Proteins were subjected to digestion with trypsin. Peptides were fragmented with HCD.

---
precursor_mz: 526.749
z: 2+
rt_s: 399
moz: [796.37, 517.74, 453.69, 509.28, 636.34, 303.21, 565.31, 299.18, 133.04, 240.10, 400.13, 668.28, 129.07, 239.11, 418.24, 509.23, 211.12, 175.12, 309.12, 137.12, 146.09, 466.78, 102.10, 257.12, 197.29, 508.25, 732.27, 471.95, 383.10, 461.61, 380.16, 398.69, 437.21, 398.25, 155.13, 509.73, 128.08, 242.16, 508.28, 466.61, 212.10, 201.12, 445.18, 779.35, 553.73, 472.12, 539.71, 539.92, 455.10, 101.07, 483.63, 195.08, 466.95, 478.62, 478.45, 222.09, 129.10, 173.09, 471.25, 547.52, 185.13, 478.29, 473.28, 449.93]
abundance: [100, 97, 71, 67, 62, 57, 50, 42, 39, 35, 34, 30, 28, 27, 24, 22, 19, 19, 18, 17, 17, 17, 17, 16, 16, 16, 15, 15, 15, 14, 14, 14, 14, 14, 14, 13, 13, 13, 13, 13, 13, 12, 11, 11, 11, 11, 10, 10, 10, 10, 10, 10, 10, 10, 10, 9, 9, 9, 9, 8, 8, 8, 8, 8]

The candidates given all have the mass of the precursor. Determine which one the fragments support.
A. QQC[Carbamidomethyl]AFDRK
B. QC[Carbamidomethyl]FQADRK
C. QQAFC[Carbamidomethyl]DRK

A.

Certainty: 99%
Marked peaks: {"101.07": "a1", "129.10": "y1-H2O", "133.04": "immonium C(cam)", "239.11": "b2-H2O", "240.10": "b2-NH3", "257.12": "b2", "303.21": "y2", "398.69": "y6²⁺", "400.13": "b3-NH3", "418.24": "y3", "445.18": "b7-NH3²⁺", "453.69": "b7²⁺", "517.74": "parent-H2O²⁺", "565.31": "y4", "636.34": "y5", "732.27": "b6-H2O", "779.35": "y6-NH3", "796.37": "y6"}